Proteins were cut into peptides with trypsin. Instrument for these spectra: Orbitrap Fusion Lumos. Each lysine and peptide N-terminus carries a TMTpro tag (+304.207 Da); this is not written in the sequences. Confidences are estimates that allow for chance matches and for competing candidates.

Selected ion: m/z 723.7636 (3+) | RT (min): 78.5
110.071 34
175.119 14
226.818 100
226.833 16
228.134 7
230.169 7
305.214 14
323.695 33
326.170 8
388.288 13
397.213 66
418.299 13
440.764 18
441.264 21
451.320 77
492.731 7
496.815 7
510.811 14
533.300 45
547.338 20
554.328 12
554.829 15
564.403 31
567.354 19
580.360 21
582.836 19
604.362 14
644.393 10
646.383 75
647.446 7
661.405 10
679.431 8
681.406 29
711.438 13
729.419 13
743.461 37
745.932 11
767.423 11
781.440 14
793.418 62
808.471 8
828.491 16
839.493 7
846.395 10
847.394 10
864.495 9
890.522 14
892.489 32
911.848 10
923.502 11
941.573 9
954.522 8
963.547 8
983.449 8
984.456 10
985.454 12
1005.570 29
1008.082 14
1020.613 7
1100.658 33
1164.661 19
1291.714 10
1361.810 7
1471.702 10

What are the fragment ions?
451.320 y1 +K, 580.360 y2 +E, 679.431 y3 +V, 923.502 y5 +DE, 808.471 b4, 1020.613 b6 +VI, 510.811 b6++, 567.354 b7++ +L, 1361.810 b9 +LD, 681.406 b9++, 745.932 b10++ +E, 305.214 cleaved tag

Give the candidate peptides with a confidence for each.
RPYSVILLDEVEK
Reliability: almost certain, 99%
Next best: none in contention
Likely also present: LEPVHVAGVLVSNATLHNADEIER (4+), giving 175.119 y1, 547.338 b2, 644.393 b3, 743.461 b4, 846.395 y7, 983.449 y8